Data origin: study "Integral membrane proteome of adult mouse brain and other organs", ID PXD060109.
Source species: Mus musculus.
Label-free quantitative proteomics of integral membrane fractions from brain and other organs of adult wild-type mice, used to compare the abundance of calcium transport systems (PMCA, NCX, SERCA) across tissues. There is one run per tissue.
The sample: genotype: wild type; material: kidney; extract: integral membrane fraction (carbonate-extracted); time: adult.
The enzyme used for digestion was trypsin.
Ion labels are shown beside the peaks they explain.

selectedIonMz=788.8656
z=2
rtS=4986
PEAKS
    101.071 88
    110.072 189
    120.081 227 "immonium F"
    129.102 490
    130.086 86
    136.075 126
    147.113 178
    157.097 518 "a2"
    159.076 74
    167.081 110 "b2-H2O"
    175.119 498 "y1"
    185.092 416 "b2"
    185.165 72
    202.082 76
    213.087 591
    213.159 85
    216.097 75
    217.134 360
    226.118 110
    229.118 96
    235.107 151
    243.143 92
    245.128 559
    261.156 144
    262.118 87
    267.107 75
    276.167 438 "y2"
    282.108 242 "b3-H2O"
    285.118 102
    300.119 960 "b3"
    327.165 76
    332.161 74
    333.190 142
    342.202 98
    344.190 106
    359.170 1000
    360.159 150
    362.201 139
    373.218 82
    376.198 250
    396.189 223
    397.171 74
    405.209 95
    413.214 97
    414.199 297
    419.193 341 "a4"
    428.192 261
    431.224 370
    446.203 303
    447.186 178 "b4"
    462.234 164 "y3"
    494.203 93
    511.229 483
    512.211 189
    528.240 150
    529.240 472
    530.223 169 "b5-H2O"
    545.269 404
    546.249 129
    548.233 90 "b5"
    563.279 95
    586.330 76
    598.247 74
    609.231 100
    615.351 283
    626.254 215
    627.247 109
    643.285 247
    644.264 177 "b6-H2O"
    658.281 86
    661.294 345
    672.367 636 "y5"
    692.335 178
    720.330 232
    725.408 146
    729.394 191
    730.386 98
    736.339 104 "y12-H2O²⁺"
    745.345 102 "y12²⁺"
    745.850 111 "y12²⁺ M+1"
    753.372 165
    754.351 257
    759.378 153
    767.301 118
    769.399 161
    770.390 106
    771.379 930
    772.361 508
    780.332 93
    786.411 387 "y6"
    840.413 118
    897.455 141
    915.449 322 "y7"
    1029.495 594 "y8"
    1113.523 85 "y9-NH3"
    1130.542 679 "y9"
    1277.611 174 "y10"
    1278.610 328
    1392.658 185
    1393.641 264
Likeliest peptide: SPDFTNENPLE(+57.02)TR [moderate]
Observed mass: 1575.717 Da